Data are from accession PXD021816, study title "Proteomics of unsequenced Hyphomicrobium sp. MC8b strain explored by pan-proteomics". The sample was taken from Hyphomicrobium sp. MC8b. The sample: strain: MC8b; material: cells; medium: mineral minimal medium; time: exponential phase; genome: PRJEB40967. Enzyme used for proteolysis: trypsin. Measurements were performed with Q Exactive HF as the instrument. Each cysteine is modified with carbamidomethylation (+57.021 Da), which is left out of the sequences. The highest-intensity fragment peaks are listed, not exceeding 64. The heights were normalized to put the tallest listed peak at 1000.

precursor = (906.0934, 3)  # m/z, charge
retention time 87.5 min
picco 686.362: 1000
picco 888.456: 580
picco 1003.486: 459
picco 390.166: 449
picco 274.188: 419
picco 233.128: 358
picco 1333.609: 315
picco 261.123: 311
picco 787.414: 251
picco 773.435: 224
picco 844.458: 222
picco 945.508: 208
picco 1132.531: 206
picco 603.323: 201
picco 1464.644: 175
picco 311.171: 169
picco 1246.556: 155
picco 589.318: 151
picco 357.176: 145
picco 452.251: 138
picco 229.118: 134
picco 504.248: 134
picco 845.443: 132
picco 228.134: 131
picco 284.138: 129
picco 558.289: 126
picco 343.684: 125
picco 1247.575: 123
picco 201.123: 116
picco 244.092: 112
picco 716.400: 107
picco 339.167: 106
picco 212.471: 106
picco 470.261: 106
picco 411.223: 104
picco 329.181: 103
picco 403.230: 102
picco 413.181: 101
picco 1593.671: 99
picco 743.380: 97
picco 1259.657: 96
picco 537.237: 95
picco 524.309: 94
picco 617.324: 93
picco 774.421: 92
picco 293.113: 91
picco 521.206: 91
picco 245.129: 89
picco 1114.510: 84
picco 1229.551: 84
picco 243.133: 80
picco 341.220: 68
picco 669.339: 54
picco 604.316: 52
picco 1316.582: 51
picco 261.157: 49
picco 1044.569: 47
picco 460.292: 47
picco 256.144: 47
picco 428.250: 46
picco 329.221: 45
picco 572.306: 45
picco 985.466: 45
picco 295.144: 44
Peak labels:
mz,ion
274.188,y2 +VR
403.230,y3 +E
589.318,y4 +W
686.362,y5 +P
343.684,y5(2+)
787.414,y6 +T
888.456,y7 +T
1003.486,y8 +D
1132.531,y9 +E
1246.556,y10 +N
229.118,b2 +VE
716.400,b7
669.339,y5-17
985.466,y8-18
1114.510,y9-18
1229.551,y10-17
201.123,a2
228.134,int(GGL)
244.092,int(NE)
245.129,int(FP)
256.144,int(PW-28)
284.138,int(PW)
295.144,int(FF)
341.220,int(GGLL)
357.176,int(EGGL)
413.181,int(PWE)
Matches:
1) VEGGLLFFPFDM(+15.99)TNEDTTPWEVR, firm, 98%
Modified residues: oxidation on M12 | Monoisotopic mass: 2715.2527 Da | Precursor mass error: +2.1 ppm | Observed mass: 2715.258 Da | Residues the ladder does not order: V1-E2, G3-F7, F8-T13, V22-R23